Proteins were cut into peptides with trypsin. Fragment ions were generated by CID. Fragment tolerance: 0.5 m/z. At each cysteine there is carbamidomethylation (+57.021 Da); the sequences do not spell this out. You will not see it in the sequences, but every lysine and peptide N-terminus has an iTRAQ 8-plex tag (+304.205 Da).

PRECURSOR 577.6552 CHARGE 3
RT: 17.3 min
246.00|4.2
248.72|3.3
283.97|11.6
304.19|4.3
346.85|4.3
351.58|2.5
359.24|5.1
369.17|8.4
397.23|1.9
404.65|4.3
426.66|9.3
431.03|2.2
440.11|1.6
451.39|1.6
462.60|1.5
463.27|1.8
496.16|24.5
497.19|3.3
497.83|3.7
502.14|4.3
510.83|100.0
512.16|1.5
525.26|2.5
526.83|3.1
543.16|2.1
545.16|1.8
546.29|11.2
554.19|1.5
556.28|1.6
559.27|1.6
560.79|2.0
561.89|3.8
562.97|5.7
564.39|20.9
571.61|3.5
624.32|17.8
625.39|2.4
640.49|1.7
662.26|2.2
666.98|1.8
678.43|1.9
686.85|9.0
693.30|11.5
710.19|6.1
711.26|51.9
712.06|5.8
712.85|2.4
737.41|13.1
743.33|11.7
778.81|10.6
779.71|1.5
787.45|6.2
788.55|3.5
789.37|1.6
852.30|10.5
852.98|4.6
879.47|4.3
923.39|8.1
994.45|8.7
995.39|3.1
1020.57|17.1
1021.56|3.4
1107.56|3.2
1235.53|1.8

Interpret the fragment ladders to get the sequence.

The 3+ precursor at m/z 577.6552 corresponds to a neutral mass of 1729.944 Da.

y series (read from the C-terminus; start 19.018, water plus a proton):
y2 246.00: +226.98 = a gap that may be A + R, or L/I + N, or Q + V (this step gives no order)
y3 359.24: +113.24 = L/I
y4 496.16: +136.92 = H
y5 624.32: +128.16 = Q
y6 737.41: +113.09 = L/I
y7 852.30: +114.89 = D
y8 923.39: +71.09 = A
y9 1020.57: +97.18 = P
The last y ion falls 710.38 short of MH+, which corresponds to a gap, left open

The b series goes from the N-terminus, and its starting value is a proton (1.007):
b ion 564.39: +563.38 = a gap that may be C(+57.02) + V, or M + Q, after taking off the terminal +304.21 (this step gives no order)
b ion 711.26: +146.87 = F
b ion 879.47: +168.21 = a gap that may be A + P (this step gives no order)
b ion 994.45: +114.98 = D
b ion 1107.56: +113.11 = L/I

So far the sequence reads [563.38 Da]FPADLQHL[226.98 Da], with masses in place of the unread parts. Mass does not tell L from I, so L stands for either.

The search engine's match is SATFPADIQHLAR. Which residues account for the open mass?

563.38 Da is (itraq8)-SAT, whose residues add up to 563.322.
226.98 Da is AR, whose residues add up to 227.138.
Peptide mass: 1729.942 Da (calculated).

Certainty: 99%
Peak assignments: 246.00 = y2, 359.24 = y3, 496.16 = y4, 248.72 = y4++, 624.32 = y5, 737.41 = y6, 369.17 = y6++, 852.30 = y7, 426.66 = y7++, 923.39 = y8, 1020.57 = y9, 510.83 = y9++, 564.39 = b3, 711.26 = b4, 879.47 = b6, 994.45 = b7, 497.83 = b7++, 1107.56 = b8, 686.85 = b10++, 743.33 = b11++, 778.81 = b12++, 546.29 = b3-H2O, 693.30 = b4-H2O, 497.19 = y4 13C, 625.39 = y5 13C, 712.06 = b4 13C, 995.39 = b7 13C, 1021.56 = y9 13C